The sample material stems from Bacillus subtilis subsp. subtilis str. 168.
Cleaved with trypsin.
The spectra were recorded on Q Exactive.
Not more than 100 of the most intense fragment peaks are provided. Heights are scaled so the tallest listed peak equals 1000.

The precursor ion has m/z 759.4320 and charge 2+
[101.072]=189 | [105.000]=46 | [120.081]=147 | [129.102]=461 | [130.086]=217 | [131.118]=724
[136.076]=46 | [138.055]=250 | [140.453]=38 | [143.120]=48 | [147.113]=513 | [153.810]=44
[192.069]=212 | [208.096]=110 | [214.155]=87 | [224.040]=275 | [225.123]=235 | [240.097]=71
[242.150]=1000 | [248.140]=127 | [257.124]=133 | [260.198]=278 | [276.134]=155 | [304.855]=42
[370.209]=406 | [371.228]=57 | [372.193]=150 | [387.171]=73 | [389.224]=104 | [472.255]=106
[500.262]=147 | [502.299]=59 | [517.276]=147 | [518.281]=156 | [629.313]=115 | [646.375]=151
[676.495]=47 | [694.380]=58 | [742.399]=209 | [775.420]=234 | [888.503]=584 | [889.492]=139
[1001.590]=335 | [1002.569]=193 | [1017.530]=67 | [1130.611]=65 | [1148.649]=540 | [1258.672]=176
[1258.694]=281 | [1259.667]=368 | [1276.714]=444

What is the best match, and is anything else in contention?
#1 LQQFILEKEELK (prob. 0.99)

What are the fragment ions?
imm Q = 101.072; imm F = 120.081; y1-H2O = 129.102; y1-NH3 = 130.086; y1 = 147.113; a2 = 214.155; b2-NH3 = 225.123; b2 = 242.150; internal-QF-CO = 248.140; internal-QQ = 257.124; y2 = 260.198; internal-QF = 276.134; b3 = 370.209; y3-H2O = 371.228; internal-QFIL = 502.299; b4 = 517.276; y4 = 518.281; y5 = 646.375; y11-NH3^2 = 694.380; y6 = 775.420; y7 = 888.503; y8 = 1001.590; y9 = 1148.649; b10 = 1258.672; y10-H2O = 1258.694; y10 = 1276.714

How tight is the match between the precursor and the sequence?
m/z (calc) = 759.4323; error = -0.4 ppm.